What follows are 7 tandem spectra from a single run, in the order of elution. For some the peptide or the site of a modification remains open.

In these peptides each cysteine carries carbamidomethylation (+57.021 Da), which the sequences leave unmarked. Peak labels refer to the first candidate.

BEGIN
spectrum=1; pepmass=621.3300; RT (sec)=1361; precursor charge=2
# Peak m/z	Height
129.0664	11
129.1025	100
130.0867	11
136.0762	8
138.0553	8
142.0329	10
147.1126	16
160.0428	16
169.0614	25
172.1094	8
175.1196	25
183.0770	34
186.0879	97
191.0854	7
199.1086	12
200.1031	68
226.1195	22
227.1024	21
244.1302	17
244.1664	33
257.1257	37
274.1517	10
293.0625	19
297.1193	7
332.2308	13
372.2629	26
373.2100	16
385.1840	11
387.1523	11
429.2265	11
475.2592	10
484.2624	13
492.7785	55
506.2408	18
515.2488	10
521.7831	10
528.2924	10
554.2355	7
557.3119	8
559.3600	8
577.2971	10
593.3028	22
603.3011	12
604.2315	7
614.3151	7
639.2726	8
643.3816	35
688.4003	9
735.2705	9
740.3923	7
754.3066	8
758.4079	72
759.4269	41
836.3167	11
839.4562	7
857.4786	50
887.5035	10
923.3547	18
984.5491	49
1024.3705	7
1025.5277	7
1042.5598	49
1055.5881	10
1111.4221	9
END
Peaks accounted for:
mz,ion
147.1126,y1 +K
244.1664,y2 +P
372.2629,y3 +K
643.3816,y6 +GVD
758.4079,y7 +N[Deamidated]
857.4786,y8 +V
1042.5598,y10 +GQ
521.7831,y10++
200.1031,b2 +AQ
257.1257,b3 +G
385.1840,b4 +Q
129.1025,y1-H2O
130.0867,y1-NH3
740.3923,y7-H2O
839.4562,y8-H2O
484.2624,y9-H2O++
1025.5277,y10-NH3
577.2971,y11-NH3++
183.0770,b2-NH3
639.2726,b7-NH3
172.1094,a2
387.1523,int N[Deamidated]GVD
Putative IDs:
1. AQGQVN[Deamidated]GVDKPK | 99%

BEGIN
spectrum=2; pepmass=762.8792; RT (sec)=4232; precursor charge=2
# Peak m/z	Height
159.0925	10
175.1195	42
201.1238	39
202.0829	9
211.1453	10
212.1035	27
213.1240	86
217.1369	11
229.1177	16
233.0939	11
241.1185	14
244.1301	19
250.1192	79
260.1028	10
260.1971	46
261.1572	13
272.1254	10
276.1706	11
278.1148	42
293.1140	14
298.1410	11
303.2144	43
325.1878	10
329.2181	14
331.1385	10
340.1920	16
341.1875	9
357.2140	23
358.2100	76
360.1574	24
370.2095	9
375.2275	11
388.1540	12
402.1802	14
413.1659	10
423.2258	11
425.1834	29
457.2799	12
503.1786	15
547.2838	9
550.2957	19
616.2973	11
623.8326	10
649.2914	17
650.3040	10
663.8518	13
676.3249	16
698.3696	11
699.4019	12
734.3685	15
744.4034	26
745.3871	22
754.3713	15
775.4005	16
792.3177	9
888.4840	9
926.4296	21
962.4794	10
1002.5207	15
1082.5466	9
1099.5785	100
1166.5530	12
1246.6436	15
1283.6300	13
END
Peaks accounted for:
mz,ion
175.1195,y1 +R
303.2144,y2 +K
547.2838,y4 +ED
676.3249,y5 +E
775.4005,y6 +V
888.4840,y7 +L
1002.5207,y8 +N
1099.5785,y9 +P
550.2957,y9++
1246.6436,y10 +F
623.8326,y10++
278.1148,b2 +NY
425.1834,b3 +F
1082.5466,y9-NH3
260.1028,b2-H2O
250.1192,a2
325.1878,int PNL
Putative IDs:
1. NYFPNLVEEDKR picked at isotope +1 | 99%

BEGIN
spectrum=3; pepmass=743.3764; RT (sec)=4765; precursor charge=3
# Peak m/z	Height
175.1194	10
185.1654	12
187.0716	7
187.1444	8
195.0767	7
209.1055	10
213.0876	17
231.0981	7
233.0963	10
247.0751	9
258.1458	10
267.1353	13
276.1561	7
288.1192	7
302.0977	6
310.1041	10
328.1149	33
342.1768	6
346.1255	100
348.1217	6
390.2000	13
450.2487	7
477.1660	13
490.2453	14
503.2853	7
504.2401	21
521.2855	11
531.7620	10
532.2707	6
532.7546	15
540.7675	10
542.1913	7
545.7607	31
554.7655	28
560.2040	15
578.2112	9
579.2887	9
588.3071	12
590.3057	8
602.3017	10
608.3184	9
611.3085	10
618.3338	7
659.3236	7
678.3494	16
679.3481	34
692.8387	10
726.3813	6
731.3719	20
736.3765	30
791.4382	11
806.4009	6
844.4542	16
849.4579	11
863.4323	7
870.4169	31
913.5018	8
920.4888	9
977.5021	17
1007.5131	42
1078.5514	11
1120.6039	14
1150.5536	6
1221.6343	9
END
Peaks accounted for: no assignments
Putative IDs: unknown

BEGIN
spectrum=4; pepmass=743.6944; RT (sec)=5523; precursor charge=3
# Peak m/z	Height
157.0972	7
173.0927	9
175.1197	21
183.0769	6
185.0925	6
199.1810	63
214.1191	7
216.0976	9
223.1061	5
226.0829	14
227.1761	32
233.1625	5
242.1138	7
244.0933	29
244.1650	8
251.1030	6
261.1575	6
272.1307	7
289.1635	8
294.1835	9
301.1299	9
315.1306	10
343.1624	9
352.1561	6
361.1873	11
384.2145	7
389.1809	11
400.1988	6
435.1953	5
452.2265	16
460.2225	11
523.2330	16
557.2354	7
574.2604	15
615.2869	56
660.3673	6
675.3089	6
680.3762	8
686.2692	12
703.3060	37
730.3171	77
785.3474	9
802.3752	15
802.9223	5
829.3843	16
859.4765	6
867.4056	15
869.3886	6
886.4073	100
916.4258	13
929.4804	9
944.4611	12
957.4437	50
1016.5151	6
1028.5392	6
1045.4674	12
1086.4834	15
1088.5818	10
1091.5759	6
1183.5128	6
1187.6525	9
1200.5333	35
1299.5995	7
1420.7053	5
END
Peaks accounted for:
mz,ion
175.1197,y1 +R
289.1635,y2 +N
452.2265,y3 +Y
615.2869,y4 +Y
730.3171,y5 +D
829.3843,y6 +V
886.4073,y7 +G
957.4437,y8 +A
1086.4834,y9 +E
1200.5333,y10 +N
1299.5995,y11 +V
227.1761,b2 +IL
929.4804,b9
1028.5392,b10 +V
435.1953,y3-NH3
869.3886,y7-NH3
1183.5128,y10-NH3
199.1810,a2
157.0972,int GV
185.0925,int PS
214.1191,int VN
216.0976,int NE-CO
226.0829,int NE-H2O
242.1138,int PSG
244.0933,int NE
315.1306,int ANE
343.1624,int NEV
389.1809,int PSGF
460.2225,int PSGFA
574.2604,int PSGFAN
Putative IDs:
1. ILPSGFANEVNEAGVDYYNR picked at isotope +1 | 99%

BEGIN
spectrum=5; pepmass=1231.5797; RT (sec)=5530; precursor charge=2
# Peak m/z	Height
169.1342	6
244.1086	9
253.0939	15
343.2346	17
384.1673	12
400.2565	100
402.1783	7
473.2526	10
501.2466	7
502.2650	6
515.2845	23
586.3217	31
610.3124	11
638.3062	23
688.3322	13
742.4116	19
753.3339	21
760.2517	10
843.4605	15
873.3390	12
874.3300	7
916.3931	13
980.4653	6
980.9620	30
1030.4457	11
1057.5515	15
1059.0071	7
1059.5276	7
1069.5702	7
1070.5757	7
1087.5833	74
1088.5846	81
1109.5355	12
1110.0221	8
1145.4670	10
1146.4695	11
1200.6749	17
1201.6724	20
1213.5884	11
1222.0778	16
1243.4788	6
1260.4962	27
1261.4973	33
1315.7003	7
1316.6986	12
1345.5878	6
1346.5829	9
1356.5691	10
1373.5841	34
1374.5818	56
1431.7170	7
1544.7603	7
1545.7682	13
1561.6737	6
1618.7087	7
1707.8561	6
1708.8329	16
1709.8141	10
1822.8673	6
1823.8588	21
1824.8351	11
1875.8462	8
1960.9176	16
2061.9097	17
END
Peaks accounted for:
mz,ion
343.2346,y3 +PVK
400.2565,y4 +G
515.2845,y5 +N[Deamidated]
586.3217,y6 +A
742.4116,y8 +GV
843.4605,y9 +T
1087.5833,y11 +PF
1200.6749,y12 +I
1315.7003,y13 +D
1544.7603,y15 +ND
1822.8673,y17 +DY
980.4653,y18++ +H
244.1086,b2 +GW
402.1783,b4 +TG
501.2466,b5 +V
638.3062,b6 +H
753.3339,b7 +D
916.3931,b8 +Y
1030.4457,b9 +N
1145.4670,b10 +D
1260.4962,b11 +D
1373.5841,b12 +I
1069.5702,y11-H2O
384.1673,b4-H2O
1243.4788,b11-NH3
473.2526,a5
610.3124,a6
1345.5878,a12
1222.0778,p-NH3++
253.0939,int HD
502.2650,int PFTGV
980.9620,y18++ M+1
1070.5757,y11-H2O M+1
1088.5846,y11 M+1
1146.4695,b10 M+1
1201.6724,y12 M+1
1261.4973,b11 M+1
1316.6986,y13 M+1
1346.5829,a12 M+1
1374.5818,b12 M+1
1545.7682,y15 M+1
1823.8588,y17 M+1
Putative IDs:
1. GWTGVHDYNDDIPFTGVAN[Deamidated]GPVK picked at isotope +2 | 90%

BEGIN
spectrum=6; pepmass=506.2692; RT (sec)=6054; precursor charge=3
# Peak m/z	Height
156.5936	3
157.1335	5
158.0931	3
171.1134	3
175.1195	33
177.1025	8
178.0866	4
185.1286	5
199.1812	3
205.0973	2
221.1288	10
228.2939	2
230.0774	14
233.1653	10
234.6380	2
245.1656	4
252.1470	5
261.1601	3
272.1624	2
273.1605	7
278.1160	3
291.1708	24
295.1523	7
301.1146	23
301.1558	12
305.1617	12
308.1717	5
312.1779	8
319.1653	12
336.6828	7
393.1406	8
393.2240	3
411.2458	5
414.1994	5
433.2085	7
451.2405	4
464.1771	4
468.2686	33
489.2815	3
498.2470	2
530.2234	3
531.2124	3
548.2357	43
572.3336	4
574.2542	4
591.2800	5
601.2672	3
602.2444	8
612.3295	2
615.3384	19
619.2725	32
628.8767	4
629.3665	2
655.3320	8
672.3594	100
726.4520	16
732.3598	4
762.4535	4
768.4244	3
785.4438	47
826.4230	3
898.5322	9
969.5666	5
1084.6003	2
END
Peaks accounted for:
mz,ion
175.1195,y1 +R
312.1779,y2 +H
156.5936,y2++
411.2458,y3 +V
468.2686,y4 +G
234.6380,y4++
615.3384,y5 +F
308.1717,y5++
672.3594,y6 +G
336.6828,y6++
785.4438,y7 +I
393.2240,y7++
898.5322,y8 +I
969.5666,y9 +A
1084.6003,y10 +D
319.1653,b2 +[Acetyl]-LY
433.2085,b3 +N
548.2357,b4 +D
619.2725,b5 +A
732.3598,b6 +I
158.0931,y1-NH3
295.1523,y2-NH3
451.2405,y4-NH3
655.3320,y6-NH3
768.4244,y7-NH3
301.1558,b2-H2O
530.2234,b4-H2O
531.2124,b4-NH3
601.2672,b5-H2O
602.2444,b5-NH3
291.1708,a2
591.2800,a5
157.1335,int AI-CO
171.1134,int IG
177.1025,int GF-CO
185.1286,int AI
205.0973,int GF
230.0774,int ND
278.1160,int YN
301.1146,int NDA
393.1406,int YND
414.1994,int NDAI
464.1771,int YNDA
Putative IDs:
1. [Acetyl]-LYNDAIIGFGVHR | 90%

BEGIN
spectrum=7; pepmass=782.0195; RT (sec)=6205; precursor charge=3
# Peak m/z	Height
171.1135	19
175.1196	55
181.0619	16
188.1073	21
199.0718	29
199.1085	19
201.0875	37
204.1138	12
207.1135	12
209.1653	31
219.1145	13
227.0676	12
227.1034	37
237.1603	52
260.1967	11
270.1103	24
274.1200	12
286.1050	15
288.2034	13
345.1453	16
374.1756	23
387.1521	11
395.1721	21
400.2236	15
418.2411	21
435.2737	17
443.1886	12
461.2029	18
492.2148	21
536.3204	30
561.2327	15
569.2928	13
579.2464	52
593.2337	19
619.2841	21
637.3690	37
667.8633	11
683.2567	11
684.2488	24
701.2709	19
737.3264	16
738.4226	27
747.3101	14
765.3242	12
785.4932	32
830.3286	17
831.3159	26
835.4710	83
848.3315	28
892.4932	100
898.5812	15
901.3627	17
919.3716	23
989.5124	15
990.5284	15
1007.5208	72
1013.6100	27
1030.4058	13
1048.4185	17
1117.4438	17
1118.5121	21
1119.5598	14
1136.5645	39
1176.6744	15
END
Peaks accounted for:
mz,ion
175.1196,y1 +R
288.2034,y2 +L
435.2737,y3 +F
536.3204,y4 +T
637.3690,y5 +T
738.4226,y6 +T
835.4710,y7 +P
418.2411,y7++
892.4932,y8 +G
1007.5208,y9 +D
1136.5645,y10 +E
701.2709,b5
848.3315,b6 +F
919.3716,b7 +A
1048.4185,b8 +E
989.5124,y9-H2O
395.1721,b3-NH3
683.2567,b5-H2O
684.2488,b5-NH3
830.3286,b6-H2O
831.3159,b6-NH3
901.3627,b7-H2O
1030.4058,b8-H2O
1117.4438,b9-H2O
171.1135,int PT-CO
199.1085,int PT
201.0875,int AE
219.1145,int FA
270.1103,int DGP
Putative IDs:
1. QPWCEFAESAEDGPTTTFLR picked at isotope +2 | 99%

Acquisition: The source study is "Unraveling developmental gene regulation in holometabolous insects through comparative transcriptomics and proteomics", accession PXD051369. organism=Bombyx mori. Sample conditions: material: whole animal; time: pupa, day 3 post-pupation; stage: pupa. Digestion: trypsin. The peptide ions were fragmented by HCD; the mass spectrometer was Orbitrap Exploris 480.